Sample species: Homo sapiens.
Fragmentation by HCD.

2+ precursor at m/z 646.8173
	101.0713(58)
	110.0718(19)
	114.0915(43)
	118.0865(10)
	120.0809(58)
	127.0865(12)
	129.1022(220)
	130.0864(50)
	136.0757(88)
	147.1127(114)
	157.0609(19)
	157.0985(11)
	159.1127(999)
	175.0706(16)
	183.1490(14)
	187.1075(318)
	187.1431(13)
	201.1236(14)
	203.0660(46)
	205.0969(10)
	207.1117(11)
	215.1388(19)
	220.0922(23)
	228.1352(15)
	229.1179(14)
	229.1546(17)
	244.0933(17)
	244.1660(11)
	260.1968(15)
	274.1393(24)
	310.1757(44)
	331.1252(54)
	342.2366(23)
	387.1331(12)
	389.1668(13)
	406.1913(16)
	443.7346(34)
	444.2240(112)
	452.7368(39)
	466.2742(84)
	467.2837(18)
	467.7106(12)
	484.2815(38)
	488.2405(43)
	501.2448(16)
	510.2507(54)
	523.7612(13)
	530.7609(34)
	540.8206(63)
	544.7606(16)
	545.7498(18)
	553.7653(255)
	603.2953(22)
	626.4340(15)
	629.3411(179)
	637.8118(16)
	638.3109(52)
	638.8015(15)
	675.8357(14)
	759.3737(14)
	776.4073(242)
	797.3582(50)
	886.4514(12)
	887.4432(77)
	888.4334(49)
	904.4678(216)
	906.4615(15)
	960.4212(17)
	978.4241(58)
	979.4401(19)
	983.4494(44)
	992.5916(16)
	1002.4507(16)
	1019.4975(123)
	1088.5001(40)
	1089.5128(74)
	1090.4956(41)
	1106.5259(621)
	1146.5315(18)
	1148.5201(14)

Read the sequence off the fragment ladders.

The precursor at m/z 646.8173 with charge 2+ has a neutral mass of 1291.620 Da.

y fragments, read from the C-terminus, starting with one water and one proton (19.018):
y1 147.1127: +128.0949 = K
y2 310.1757: +163.0630 = Y
y3 466.2742: +156.0985 = R
y4 629.3411: +163.0669 = Y
y5 776.4073: +147.0662 = F
y6 904.4678: +128.0605 = Q
y7 1019.4975: +115.0297 = D
y8 1106.5259: +87.0284 = S
MH+ exceeds the last y ion by 186.10, corresponding to a gap that could be S + V

b ladder as read from the N-terminus, with a proton (1.007) as the base:
b2 187.1075: +186.1002 = a gap that could be S + V
b3 274.1393: +87.0318 = S
b4 389.1668: +115.0275 = D
b? 983.4494: +594.2826 = residues left unassigned
From the final b ion to the full peptide (MH+, water subtracted): 291.17 = a gap that could be K + Y

Together the steps give <gap 186.1002>SDQFYRYK, with each open stretch written as its mass.

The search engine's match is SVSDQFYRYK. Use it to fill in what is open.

Gap 186.1002 -> SV (186.100)
Peptide mass: 1291.620 Da (calculated).

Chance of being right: 0.99
Annotated peaks:
| m/z | ion |
|---|---|
| 159.1127 | a2 |
| 1106.5259 | y8 |
| 187.1075 | b2 |
| 553.7653 | y8++ |
| 776.4073 | y5 |
| 129.1022 | y1-H2O |
| 904.4678 | y6 |
| 629.3411 | y4 |
| 1019.4975 | y7 |
| 147.1127 | y1 |
| 444.2240 | y6-NH3++ |
| 136.0757 | Y immonium |
| 466.2742 | y3 |
| 887.4432 | y6-NH3 |
| 101.0713 | Q immonium |
| 120.0809 | F immonium |
| 331.1252 | int SDQ |
| 510.2507 | y7++ |
| 130.0864 | y1-NH3 |
| 203.0660 | int SD |
| 310.1757 | y2 |
| 983.4494 | b8 |
| 452.7368 | y6++ |
| 274.1393 | b3 |
| 603.2953 | y9++ |
| 244.0933 | int DQ |
| 501.2448 | y7-H2O++ |
| 544.7606 | y8-H2O++ |
| 637.8118 | p-H2O++ |
| 175.0706 | int SD-CO |
| 389.1668 | b4 |